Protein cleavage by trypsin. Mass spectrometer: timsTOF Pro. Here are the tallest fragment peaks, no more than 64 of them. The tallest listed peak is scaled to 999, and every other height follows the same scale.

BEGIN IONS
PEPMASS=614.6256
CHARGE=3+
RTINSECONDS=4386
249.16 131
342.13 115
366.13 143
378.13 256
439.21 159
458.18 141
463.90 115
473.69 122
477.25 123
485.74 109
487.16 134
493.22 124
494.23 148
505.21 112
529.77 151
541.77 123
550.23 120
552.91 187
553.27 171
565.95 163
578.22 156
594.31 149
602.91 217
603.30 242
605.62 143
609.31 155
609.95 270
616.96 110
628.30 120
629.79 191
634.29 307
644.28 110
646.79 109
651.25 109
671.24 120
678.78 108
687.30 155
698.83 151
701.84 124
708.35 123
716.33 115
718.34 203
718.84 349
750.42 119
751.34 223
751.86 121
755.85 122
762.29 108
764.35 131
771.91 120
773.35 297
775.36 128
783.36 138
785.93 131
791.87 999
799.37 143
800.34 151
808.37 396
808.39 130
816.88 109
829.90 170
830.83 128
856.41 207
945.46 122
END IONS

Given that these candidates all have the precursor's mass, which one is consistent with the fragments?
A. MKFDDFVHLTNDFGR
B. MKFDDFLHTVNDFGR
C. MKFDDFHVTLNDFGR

B, peptide MKFDDFLHTVNDFGR.

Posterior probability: 0.99
Interpreted peaks: 494.23 [y4]; 808.39 [y7]; 945.46 [y8]; 529.77 [y9++]; 603.30 [y10++]; 718.34 [y12++]; 791.87 [y13++]; 594.31 [y10-H2O++]; 783.36 [y13-NH3++]; 505.21 [b4-NH3]; 378.13 [int(FDD)]